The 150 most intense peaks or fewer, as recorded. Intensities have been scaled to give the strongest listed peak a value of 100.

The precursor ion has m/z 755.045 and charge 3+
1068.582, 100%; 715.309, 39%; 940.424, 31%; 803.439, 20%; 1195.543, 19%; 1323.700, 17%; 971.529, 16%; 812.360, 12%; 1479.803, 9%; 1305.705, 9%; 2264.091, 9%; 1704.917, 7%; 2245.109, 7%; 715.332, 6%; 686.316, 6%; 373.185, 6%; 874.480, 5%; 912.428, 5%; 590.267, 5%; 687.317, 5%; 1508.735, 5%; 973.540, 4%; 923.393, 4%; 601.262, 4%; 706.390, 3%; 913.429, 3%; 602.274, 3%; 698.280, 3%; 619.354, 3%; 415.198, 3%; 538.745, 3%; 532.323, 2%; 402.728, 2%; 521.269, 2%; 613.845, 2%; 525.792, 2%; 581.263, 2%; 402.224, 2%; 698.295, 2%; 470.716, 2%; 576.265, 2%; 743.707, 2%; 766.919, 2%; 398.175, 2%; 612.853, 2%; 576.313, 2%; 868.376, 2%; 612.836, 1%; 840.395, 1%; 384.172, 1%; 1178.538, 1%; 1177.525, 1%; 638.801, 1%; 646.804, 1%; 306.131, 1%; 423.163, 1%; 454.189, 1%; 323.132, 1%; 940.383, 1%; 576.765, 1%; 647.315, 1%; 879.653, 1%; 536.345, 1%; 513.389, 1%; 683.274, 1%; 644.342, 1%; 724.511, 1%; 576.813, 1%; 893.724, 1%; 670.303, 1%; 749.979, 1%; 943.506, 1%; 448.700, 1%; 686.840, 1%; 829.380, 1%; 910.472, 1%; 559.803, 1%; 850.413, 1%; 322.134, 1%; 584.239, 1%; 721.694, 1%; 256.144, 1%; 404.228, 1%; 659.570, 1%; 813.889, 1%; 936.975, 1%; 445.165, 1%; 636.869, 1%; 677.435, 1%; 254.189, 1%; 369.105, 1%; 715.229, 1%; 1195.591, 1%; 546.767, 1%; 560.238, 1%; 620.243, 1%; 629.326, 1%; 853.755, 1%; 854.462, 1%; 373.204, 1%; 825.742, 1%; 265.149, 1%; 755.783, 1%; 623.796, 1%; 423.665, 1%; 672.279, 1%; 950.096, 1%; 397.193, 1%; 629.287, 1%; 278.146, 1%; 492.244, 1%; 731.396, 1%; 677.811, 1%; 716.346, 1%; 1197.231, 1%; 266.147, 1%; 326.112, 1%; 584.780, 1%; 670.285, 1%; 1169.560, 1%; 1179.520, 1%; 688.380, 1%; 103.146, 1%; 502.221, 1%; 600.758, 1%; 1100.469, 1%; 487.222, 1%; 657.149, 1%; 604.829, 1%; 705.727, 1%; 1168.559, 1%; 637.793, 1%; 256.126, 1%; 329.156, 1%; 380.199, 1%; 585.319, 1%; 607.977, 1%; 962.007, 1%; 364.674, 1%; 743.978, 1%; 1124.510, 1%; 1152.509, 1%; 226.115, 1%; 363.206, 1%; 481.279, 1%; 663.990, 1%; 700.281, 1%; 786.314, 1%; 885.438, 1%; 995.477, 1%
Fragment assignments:
266.147,PPA internal
398.175,b(8)-NH3++
402.224,y(7)++
470.716,b(9)++
521.269,PGTPPA internal
525.792,y(10)-H2O++
532.323,y(4)
538.745,b(11)-H2O++
576.313,y(11)-H2O++
576.813,y(11)-H2O++ iso1
585.319,y(11)++
604.829,y(12)-H2O++
619.354,y(5)
629.326,PSSPFL internal
637.793,b(13)-H2O++
646.804,b(13)++
686.316,b(14)-H2O++
687.317,a(7)
688.380,y(6)-H2O
698.280,b(7)-NH3
706.390,y(6)
715.309,b(7)
803.439,y(7)
812.360,b(8)
813.889,b(17)-H2O++
874.480,y(8)
912.428,a(9)
913.429,a(9) iso1
923.393,b(9)-NH3
940.424,b(9)
971.529,y(9)
1068.582,y(10)
1177.525,b(12)-H2O
1178.538,b(12)-H2O iso1
1195.543,b(12)
1305.705,y(13)-H2O
1323.700,y(13)
Peptide matches:
#1 RTNGGNDPQPGTPPAPSSPFLR 90%
Formula: C97H151N31O32
Intensity explained: 65%
Bond coverage: 11 of 21

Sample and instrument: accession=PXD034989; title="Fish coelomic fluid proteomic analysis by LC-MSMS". The sample was digested using trypsin. The mass spectrometer used for acquisition was timsTOF Pro.